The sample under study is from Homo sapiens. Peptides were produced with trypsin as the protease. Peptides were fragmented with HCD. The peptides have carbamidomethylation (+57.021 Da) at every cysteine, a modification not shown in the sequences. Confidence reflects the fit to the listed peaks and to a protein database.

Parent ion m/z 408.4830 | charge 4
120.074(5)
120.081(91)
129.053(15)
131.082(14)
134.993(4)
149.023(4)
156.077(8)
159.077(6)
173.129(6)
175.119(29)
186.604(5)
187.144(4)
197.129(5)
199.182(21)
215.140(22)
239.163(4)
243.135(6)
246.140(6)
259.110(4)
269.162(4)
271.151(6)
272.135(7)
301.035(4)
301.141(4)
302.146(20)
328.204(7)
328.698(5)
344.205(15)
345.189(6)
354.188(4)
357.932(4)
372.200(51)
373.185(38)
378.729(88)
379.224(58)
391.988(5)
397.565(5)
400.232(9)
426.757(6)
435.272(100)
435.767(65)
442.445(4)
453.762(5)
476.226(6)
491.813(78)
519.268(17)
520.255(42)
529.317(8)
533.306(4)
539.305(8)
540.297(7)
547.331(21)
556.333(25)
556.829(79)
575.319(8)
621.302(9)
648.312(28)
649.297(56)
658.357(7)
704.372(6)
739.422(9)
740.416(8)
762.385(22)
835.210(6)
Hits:
1. RN[Deamidated]TFELITVRPQR (near certain)
PTMs: deamidation on N2
Formula: C71H119N23O21
Theoretical neutral mass: 1629.8951 Da
Share of listed intensity explained: 56%
Backbone bonds with an ion: 10 of 12
Source protein: Anillin (ANLN, Q9NQW6)
Protein positions: 1053-1065
Precursor neutral mass: 1629.903 Da
Order not fixed by the main ion series: R1-N2, P11-Q12
Peak assignments:
435.272	y7++
120.081	imm F
378.729	y6++
491.813	y8++
649.297	b5
520.255	b4
373.185	b3
175.119	y1
556.333	y4
762.385	b6
215.140	int IT
547.331	y9-H2O++
621.302	a5
739.422	y6-NH3
400.232	y3
539.305	y4-NH3
328.204	y5++
272.135	b2
426.757	y7-NH3++
243.135	int EL
345.189	a3
197.129	int IT-H2O
187.144	int IT-CO